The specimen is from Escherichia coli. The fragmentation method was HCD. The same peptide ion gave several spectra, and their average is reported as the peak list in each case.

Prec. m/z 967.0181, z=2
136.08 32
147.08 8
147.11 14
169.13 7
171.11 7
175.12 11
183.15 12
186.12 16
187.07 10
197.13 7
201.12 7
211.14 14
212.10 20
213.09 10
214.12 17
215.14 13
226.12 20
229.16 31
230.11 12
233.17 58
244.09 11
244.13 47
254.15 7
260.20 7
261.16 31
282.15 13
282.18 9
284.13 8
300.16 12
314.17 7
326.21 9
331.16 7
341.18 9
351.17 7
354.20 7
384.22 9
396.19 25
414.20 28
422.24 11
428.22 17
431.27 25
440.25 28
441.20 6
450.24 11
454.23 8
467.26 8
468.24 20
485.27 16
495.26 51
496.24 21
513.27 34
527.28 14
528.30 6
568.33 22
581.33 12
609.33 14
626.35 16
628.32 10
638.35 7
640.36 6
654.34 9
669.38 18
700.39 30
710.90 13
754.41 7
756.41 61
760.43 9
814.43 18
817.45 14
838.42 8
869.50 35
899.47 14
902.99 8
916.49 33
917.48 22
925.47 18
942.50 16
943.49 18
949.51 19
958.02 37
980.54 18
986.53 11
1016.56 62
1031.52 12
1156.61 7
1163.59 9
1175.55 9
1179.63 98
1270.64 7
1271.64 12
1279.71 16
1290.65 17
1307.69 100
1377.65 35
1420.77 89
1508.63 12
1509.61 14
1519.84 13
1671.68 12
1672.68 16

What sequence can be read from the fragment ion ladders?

Since the precursor at m/z 967.0181 has charge 2+, its neutral mass is 1932.022 Da.

y series (read from the C-terminus; start 19.018, water plus a proton):
y1 147.11: +128.09 = K
y(n) 431.27: +284.16 = tentatively Q + R, order unknown
y(n) 568.33: +137.06 = H
y(n) 669.38: +101.05 = T
y(n) 756.41: +87.03 = S
y(n) 869.50: +113.09 = L/I
y(n) 1016.56: +147.06 = F
y(n) 1179.63: +163.07 = Y
y(n) 1307.69: +128.06 = Q
y(n) 1420.77: +113.08 = L/I
y(n) 1519.84: +99.07 = V
Interval from the last y ion to the full peptide (MH+): 413.19 = an open gap

Starting from a proton (1.007), the b series reads from the N-terminus:
b(n) 187.07: +186.06 = tentatively W, or A + D, or E + G, order unknown
b(n) 300.16: +113.09 = L/I
b(n) 414.20: +114.04 = N
b(n) 513.27: +99.07 = V
b(n) 626.35: +113.08 = L/I
b(n) 754.41: +128.06 = Q
b(n) 917.48: +163.07 = Y

These steps get as far as [186.06]LNVLQYFLSTH[284.16]K, leaving the gaps open. I and L are not distinguished.

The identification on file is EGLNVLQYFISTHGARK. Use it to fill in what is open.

186.06 = EG (calculated 186.064)
284.16 = GAR (calculated 284.160)
Its calculated mass is 1932.022 Da, and the precursor gives 1932.022.

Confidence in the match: high
Assigned peaks:
ion	m/z
y1	147.11
y4	431.27
y5	568.33
y6	669.38
y7	756.41
y8	869.50
y9	1016.56
y10	1179.63
y11	1307.69
y11 2+	654.34
y12	1420.77
y12 2+	710.90
y13	1519.84
y13 2+	760.43
y14 2+	817.45
b2	187.07
b3	300.16
b4	414.20
b5	513.27
b6	626.35
b7	754.41
b8	917.48
y11-NH3	1290.65
b3-H2O	282.15
b4-H2O	396.19
b5-H2O	495.26
b5-NH3	496.24
b6-NH3	609.33
b8-H2O	899.47
a5	485.27
precursor-H2O 2+	958.02
int(GL)	171.11
int(NV-CO)	186.12
int(IS)	201.12
int(NV)	214.12
int(FI-CO)	233.17
int(FI)	261.16
int(GLNV)	384.22
Imm-Y	136.08